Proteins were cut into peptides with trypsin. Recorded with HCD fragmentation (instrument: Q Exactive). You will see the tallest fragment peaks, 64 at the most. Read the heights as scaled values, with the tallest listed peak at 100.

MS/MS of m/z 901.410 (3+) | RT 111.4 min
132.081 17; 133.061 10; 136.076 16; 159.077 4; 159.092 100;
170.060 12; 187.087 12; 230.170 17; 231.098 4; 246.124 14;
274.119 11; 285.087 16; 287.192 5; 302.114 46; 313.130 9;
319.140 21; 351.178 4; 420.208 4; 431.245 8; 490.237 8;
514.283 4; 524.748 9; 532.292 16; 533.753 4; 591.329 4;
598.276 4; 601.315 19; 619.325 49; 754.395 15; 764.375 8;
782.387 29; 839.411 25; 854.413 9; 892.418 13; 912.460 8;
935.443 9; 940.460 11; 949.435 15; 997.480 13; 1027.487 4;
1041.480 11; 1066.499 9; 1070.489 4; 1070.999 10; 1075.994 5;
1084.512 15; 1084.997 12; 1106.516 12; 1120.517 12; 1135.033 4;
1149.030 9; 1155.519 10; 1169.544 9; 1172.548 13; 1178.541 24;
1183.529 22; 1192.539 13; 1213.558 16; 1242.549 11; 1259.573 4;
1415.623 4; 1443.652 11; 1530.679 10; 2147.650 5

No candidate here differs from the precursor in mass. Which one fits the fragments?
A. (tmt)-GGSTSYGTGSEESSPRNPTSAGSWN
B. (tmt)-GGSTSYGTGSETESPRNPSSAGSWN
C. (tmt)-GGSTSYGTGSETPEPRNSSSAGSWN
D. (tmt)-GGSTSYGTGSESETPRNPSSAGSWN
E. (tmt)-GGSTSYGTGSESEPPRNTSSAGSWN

B

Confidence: 99%
Peak identities: y(1) (133.06); y(2) (319.14); y(11) (1172.55); y(12) (1259.57); b(1) (287.19); b(3) (431.25); b(4) (532.29); b(5) (619.33); b(6) (782.39); b(7) (839.41); b(8) (940.46); b(9) (997.48); b(10) (1084.51); b(11) (1213.56); b(13) (1443.65); b(14) (1530.68); b(16)++ (892.42); b(17)++ (949.44); b(19)++ (1041.48); b(20)++ (1085.00); b(21)++ (1120.52); b(22)++ (1149.03); b(23)++ (1192.54); y(2)-NH3 (302.11); y(11)-NH3 (1155.52); y(12)-NH3 (1242.55); b(4)-H2O (514.28); b(5)-H2O (601.32); b(6)-H2O (764.38); b(10)-H2O (1066.50); b(20)-H2O++ (1075.99); b(23)-H2O++ (1183.53); a(5) (591.33); a(6) (754.40); a(8) (912.46); int GT (159.08); int ET (231.10); int SW-CO (246.12); int SW (274.12); imm(Y) (136.08); imm(W) (159.09); tag ion (230.17)